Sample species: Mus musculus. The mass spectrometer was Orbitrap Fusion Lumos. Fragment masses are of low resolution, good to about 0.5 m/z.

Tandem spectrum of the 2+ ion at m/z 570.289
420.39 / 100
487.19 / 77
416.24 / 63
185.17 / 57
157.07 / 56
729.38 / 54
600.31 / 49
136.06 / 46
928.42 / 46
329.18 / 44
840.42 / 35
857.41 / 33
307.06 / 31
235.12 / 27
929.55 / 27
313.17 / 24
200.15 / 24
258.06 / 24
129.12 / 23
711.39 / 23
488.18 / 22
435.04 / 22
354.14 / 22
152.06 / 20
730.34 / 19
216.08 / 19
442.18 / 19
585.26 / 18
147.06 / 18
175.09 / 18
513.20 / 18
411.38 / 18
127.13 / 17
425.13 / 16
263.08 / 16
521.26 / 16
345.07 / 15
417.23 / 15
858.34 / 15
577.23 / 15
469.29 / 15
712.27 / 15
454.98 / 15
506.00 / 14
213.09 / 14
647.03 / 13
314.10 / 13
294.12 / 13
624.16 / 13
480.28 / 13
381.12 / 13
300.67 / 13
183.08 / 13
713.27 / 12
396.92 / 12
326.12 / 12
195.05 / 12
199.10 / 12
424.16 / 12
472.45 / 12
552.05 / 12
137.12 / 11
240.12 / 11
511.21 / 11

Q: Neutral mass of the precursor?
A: A neutral mass of 1138.563 Da follows from (m/z − 1.00728) × 2.

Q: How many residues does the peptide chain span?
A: A total of 10 residues.

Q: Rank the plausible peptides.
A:
1. IAQEIASLS(+79.97)K (confidence 95%)

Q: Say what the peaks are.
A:
129.12	y1-H2O
147.06	y1
157.07	a2
185.17	b2
216.08	y2-H3PO4
313.17	b3
329.18	y3-H3PO4
416.24	y4-H3PO4
417.23	y4-H3PO4 M+1
424.16	b4-H2O
425.13	b4-NH3
442.18	b4
487.19	y5-H3PO4
488.18	y5-H3PO4 M+1
521.26	precursor-H3PO4 2+
585.26	y5
600.31	y6-H3PO4
729.38	y7-H3PO4
730.34	y7-H3PO4 M+1
857.41	y8-H3PO4
858.34	y8-H3PO4 M+1
928.42	y9-H3PO4
929.55	y9-H3PO4 M+1

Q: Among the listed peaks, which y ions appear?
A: y1 and y5.

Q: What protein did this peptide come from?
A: RalA-binding protein 1 (Ralbp1, Q62172), residues 455 to 464.